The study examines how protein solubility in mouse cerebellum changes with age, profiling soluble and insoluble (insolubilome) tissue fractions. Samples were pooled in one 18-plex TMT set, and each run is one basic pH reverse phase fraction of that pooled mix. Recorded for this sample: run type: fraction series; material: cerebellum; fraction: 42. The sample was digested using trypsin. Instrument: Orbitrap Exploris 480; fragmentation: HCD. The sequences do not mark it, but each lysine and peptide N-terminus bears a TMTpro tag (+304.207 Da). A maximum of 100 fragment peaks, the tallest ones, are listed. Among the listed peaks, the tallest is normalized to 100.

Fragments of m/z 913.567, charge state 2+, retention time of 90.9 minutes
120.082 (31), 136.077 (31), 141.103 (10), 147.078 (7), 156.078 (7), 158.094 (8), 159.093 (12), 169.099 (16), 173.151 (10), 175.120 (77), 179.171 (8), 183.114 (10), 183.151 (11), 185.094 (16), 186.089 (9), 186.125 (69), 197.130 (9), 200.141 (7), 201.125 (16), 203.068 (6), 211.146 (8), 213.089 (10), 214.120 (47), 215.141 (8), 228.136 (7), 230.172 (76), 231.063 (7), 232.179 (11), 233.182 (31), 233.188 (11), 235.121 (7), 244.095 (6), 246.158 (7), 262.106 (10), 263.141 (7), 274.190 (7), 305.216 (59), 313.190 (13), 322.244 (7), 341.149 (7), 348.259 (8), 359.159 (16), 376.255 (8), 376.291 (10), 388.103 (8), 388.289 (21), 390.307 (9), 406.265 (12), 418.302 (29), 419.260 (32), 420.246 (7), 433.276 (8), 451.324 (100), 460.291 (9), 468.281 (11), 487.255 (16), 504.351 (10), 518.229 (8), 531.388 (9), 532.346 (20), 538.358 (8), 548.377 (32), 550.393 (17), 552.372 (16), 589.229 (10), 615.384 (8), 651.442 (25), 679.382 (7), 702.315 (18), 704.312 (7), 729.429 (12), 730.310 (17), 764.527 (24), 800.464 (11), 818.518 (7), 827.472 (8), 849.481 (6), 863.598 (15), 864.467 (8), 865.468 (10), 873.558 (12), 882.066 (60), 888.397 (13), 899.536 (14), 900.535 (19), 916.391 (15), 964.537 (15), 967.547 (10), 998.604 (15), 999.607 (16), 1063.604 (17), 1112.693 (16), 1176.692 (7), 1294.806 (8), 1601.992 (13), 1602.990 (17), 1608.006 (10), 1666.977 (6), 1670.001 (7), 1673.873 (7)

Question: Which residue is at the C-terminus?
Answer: Lysine (K).

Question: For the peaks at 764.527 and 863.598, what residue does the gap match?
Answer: The gap is 99.071, which matches valine (V), residue mass 99.068.

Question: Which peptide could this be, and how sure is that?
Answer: NLM(+15.99)NAVVLTVK (prob. 99%)

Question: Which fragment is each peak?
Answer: 451.324 [y(1)]; 550.393 [y(2)]; 651.442 [y(3)]; 764.527 [y(4)]; 863.598 [y(5)]; 419.260 [b(1)]; 532.346 [b(2)]; 679.382 [b(3)]; 864.467 [b(5)]; 615.384 [b(3)-CH4SO]; 729.429 [b(4)-CH4SO]; 800.464 [b(5)-CH4SO]; 899.536 [b(6)-CH4SO]; 998.604 [b(7)-CH4SO]; 504.351 [a(2)]; 305.216 [tag ion]; 999.607 [b(7)-CH4SO M+1]

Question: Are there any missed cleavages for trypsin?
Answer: It has none.

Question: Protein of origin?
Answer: Catenin alpha-2 (Ctnna2, Q61301), residues 871 to 881.

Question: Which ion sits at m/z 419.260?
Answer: The peak at m/z 419.260 is the ion b(1), which here means the first residue (N), charge 1+.

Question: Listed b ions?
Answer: b1, b2, b3 and b5.